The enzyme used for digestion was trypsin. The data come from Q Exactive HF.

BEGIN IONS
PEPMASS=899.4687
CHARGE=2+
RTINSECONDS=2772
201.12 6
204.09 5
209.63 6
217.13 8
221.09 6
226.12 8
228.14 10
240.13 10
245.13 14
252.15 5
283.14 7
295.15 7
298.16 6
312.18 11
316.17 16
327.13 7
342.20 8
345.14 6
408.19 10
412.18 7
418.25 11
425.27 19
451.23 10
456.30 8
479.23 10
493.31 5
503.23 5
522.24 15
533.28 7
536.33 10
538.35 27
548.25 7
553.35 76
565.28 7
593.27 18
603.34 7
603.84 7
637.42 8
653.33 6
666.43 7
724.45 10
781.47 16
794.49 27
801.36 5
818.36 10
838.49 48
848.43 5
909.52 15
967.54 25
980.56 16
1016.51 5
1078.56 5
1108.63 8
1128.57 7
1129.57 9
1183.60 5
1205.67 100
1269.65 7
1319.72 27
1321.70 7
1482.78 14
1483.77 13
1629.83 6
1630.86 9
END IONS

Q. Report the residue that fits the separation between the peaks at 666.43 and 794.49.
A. They sit 128.06 apart, and that matches glutamine (Q) (residue mass 128.06).

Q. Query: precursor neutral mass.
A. 1796.923 Da, calculated as (m/z − 1.00728) × 2.

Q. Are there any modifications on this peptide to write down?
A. None to report.

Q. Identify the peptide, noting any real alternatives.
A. APFYNPQADQIPPLAR - 99%

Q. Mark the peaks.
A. 1205.67: y11, 553.35: y5, 1319.72: y12, 794.49: y7, 593.27: b5, 316.17: b3, 980.56: y9, 522.24: internal-PFYN, 909.52: y8, 245.13: internal-PF, 1482.78: y13, 536.33: y5-NH3, 408.19: internal-PFY, 479.23: b4, 451.23: a4, 226.12: internal-PQ, 217.13: internal-PF-CO, 456.30: y4, 603.84: y11^2+ isotope, 412.18: internal-PQAD, 666.43: y6, 603.34: y11^2+, 565.28: a5, 298.16: b3-H2O, 1629.83: y14, 653.33: internal-PQADQI, 801.36: b7-NH3

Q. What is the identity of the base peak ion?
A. m/z 1205.67 corresponds to y11, i.e. the last 11 residues (PQADQIPPLAR), charge 1+.